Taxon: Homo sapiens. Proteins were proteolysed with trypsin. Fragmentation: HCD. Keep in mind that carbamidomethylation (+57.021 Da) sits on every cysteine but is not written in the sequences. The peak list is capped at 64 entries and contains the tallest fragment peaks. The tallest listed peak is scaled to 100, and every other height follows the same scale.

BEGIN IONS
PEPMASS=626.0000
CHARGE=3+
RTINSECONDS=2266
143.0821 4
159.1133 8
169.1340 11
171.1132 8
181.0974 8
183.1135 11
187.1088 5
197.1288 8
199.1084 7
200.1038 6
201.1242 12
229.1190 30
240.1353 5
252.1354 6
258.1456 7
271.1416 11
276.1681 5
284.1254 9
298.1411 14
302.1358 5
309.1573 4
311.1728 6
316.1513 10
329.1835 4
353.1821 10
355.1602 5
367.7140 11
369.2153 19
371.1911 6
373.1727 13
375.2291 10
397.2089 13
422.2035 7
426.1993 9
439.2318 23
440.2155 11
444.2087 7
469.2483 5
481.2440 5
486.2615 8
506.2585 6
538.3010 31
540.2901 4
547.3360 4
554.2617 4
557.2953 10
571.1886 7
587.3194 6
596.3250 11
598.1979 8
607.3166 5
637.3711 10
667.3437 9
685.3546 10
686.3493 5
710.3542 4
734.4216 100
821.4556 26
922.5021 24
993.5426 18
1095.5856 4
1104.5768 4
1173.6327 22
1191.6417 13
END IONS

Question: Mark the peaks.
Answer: 276.17 (y2 +TR), 439.23 (y3 +Y), 538.30 (y4 +V), 637.37 (y5 +V), 734.42 (y6 +P), 367.71 (y6^2+), 821.46 (y7 +S), 922.50 (y8 +T), 993.54 (y9 +A), 1191.64 (y11 +PT), 596.33 (y11^2+), 229.12 (b2 +ID), 316.15 (b3 +S), 486.26 (b5 +VA), 557.30 (b6 +A), 685.35 (b7 +Q), 422.20 (y3-17), 1173.63 (y11-18), 587.32 (y11-18^2+), 298.14 (b3-18), 397.21 (b4-18), 667.34 (b7-18), 201.12 (a2), 143.08 (int AA), 159.11 (int SV-28), 169.13 (int PV-28), 171.11 (int VA), 181.10 (int PT-18), 187.11 (int SV), 197.13 (int PV), 199.11 (int PT), 200.10 (int AQ), 240.14 (int SVA-18), 258.15 (int SVA), 271.14 (int AAQ), 284.13 (int DSV-18), 302.14 (int DSV), 329.18 (int SVAA), 371.19 (int PTAT), 373.17 (int DSVA)

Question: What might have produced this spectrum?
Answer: IDSVAAQPTATSPVVYTR [99%]

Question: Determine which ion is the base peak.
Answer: m/z 734.4216 is y6: the last 6 residues (PVVYTR), charge 1+.

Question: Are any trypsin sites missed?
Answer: It has none.

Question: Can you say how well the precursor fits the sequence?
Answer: The deviation from the calculated m/z of 625.9985 is +2.3 ppm.